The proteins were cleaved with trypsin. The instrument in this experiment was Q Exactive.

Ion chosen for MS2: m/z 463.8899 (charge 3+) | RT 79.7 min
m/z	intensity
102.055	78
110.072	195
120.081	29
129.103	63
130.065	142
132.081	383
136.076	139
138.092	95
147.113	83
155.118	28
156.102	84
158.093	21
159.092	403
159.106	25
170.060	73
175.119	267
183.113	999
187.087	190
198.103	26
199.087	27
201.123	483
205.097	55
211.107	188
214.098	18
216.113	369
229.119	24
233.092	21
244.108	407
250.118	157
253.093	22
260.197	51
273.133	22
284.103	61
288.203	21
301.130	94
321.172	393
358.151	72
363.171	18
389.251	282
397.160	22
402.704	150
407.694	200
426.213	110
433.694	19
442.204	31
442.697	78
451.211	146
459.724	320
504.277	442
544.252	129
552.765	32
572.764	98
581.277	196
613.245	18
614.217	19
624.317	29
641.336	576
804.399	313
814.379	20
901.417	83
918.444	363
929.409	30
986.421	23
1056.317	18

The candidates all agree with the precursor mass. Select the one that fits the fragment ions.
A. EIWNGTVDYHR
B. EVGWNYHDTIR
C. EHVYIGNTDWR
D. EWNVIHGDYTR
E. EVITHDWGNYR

It's B: EVGWNYHDTIR. Matched b and y ions stand at 1 for A, 13 for B, 1 for C, 1 for D and 3 for E.

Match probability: 0.99
Fragment ions:
a1	102.055
immonium H	110.072
immonium Y	136.076
y1-NH3	158.093
immonium W	159.092
y1	175.119
a2	201.123
b2-H2O	211.107
internal GW-CO	216.113
b2	229.119
internal GW	244.108
internal HD	253.093
internal WN-CO	273.133
y2	288.203
internal WN	301.130
y5++	321.172
internal GWN	358.151
y3	389.251
y6++	402.704
y7-NH3++	451.211
y7++	459.724
y4	504.277
y8-NH3++	544.252
y8++	552.765
y9-NH3++	572.764
y9++	581.277
y5	641.336
y6	804.399
y7-NH3	901.417
y7	918.444